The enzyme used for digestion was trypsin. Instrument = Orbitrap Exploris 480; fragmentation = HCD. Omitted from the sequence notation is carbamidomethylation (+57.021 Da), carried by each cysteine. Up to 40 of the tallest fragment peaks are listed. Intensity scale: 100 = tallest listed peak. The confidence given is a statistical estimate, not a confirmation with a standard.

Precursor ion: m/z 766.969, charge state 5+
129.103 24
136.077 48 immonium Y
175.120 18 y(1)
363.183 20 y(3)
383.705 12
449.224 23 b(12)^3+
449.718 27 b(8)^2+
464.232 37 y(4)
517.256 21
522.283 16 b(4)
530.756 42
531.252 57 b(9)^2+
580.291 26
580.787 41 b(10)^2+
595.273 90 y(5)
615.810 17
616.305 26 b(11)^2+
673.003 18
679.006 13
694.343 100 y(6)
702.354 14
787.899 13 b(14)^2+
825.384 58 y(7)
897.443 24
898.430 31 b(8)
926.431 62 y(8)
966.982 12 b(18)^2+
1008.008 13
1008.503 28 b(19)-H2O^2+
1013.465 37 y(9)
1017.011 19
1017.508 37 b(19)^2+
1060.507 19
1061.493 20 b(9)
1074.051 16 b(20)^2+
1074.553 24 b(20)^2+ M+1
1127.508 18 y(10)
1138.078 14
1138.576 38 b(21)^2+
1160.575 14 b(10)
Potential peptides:
* HRLN[Deamidated]STGMYVANTKPGGFTIEISNNNSTMVMTGMR, probability 90%
Modifications: deamidation on N4
Theoretical neutral mass: 3829.8008 Da
Intensity explained: 77%
Backbone bonds with an ion: 20 of 34
Measured neutral mass: 3829.809 Da
Order not fixed by the main ion series: H1-N4, S5-M8, T13-K14, P15-F18, I22-N25, G33-M34